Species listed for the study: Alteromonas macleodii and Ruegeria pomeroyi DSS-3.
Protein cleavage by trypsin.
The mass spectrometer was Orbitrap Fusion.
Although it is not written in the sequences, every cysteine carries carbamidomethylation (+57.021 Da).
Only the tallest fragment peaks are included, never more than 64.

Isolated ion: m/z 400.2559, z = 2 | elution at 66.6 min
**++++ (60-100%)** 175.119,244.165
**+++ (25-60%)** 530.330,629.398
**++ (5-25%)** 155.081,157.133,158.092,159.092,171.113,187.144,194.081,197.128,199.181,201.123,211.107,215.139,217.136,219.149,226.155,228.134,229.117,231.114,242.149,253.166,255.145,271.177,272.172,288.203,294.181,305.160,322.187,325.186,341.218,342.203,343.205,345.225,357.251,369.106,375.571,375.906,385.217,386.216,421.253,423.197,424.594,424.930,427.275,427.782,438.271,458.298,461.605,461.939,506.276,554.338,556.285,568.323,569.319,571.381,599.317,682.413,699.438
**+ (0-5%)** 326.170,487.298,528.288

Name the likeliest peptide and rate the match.
1) AVVELIR (95%)

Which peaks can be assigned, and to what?
158.092 y1-17
171.113 b2
175.119 y1
271.177 y2-17
288.203 y2
342.203 internal VEL
530.330 y4
629.398 y5
Apparently also in the isolation window: VQLTLPK/2 at m/z 399.76, with b2 228.134, y2 244.165, b3 341.218, y3 357.251, y4 458.298, y5 571.381, y6 699.438